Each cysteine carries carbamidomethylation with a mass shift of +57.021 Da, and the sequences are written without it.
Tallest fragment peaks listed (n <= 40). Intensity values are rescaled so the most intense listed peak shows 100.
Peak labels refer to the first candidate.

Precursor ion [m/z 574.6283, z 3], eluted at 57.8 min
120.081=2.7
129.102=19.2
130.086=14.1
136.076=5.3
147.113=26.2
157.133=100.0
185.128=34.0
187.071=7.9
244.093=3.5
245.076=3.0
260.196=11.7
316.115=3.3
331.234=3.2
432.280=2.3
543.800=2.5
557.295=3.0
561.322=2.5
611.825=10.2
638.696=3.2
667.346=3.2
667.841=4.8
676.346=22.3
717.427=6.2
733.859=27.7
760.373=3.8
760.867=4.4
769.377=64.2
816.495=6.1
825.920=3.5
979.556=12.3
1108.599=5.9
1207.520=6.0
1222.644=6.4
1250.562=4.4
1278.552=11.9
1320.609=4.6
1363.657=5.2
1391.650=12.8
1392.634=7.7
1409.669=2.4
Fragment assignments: 147.113 y1 +K; 260.196 y2 +L; 331.234 y3 +A; 432.280 y4 +T; 561.322 y5 +E; 717.427 y6 +R; 816.495 y7 +V; 979.556 y8 +Y; 1108.599 y9 +E; 1222.644 y10 +N; 611.825 y10++; 676.346 y11++ +E; 733.859 y12++ +D; 769.377 y13++ +A; 825.920 y14++ +L; 185.128 b2 +AL; 1391.650 b12; 129.102 y1-H2O; 130.086 y1-NH3; 667.346 y11-H2O++; 760.373 y13-H2O++; 760.867 y13-NH3++; 157.133 a2; 1363.657 a12; 187.071 int AD; 244.093 int EN; 245.076 int DE; 316.115 int ADE; 136.076 imm(Y)
Shortlist:
1. ALADENEYVRETALK	very strong, 99%
Modifications: none
Monoisotopic mass: 1720.8632 Da
Precursor error: -0.1 ppm
Matched intensity: 89%
Bond coverage: 14 of 14
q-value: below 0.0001
Organism: Trichoplusia ni
Observed mass: 1720.863 Da
Order taken from the database: none

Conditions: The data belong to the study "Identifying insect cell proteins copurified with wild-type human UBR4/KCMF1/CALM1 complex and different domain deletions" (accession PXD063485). Sampled organism(s): Trichoplusia ni. Sample conditions: strain: High Five cells; material: purified recombinant human UBR4/KCMF1/CALM1 complex with copurified insect proteins; extract: HisTrap affinity and size-exclusion purification. The enzyme used for digestion was trypsin. Spectra were acquired by HCD fragmentation; the instrument was Orbitrap Exploris 480.